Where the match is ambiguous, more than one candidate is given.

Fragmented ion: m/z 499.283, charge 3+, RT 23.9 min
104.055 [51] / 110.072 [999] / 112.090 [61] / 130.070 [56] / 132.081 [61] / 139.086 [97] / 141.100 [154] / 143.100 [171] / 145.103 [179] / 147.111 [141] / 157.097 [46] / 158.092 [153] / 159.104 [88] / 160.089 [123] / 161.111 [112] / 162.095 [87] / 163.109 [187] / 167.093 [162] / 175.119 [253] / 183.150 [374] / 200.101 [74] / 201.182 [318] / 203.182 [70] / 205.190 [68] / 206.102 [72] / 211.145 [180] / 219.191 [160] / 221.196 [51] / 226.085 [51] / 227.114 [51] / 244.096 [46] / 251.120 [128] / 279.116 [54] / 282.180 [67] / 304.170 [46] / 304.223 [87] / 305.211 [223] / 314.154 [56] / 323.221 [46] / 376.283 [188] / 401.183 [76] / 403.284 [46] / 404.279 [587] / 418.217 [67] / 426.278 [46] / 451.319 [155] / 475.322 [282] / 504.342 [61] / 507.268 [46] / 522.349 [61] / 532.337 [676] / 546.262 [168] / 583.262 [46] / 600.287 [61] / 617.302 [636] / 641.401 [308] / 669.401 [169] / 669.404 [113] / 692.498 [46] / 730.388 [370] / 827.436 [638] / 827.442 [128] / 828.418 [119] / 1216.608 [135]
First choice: [iTRAQ8plex]-VAGHPLAQNER
Confidence: 0.99
Mods: an iTRAQ 8-plex tag on the N-terminus | Chemical formula: C57[13C]7H106N21[15N]O19 | Theoretical neutral mass: 1494.8210 Da | Explained intensity: 61% | Cleavages seen: 8 of 10 | Protein's organism: Homo sapiens | Neutral mass: 1494.827 Da
Annotation: [(110.072, "immonium H"), (532.337, "b(3)"), (827.436, "y(7)"), (617.302, "y(5)"), (404.279, "b(1)"), (183.150, "internal PL-CO"), (730.388, "y(6)"), (641.401, "a(4)"), (475.322, "b(2)"), (175.119, "y(1)"), (305.211, "intact tag"), (376.283, "a(1)"), (211.145, "internal PL"), (669.401, "b(4)"), (546.262, "y(4)"), (158.092, "y(1)-NH3"), (401.183, "y(3)-NH3"), (200.101, "internal AQ"), (282.180, "internal PLA"), (504.342, "a(3)")]

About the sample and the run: This one is from Homo sapiens. The sample: strain: Calu-3; material: cells. Digestion of the proteins employed trypsin. The instrument used was TripleTOF 5600.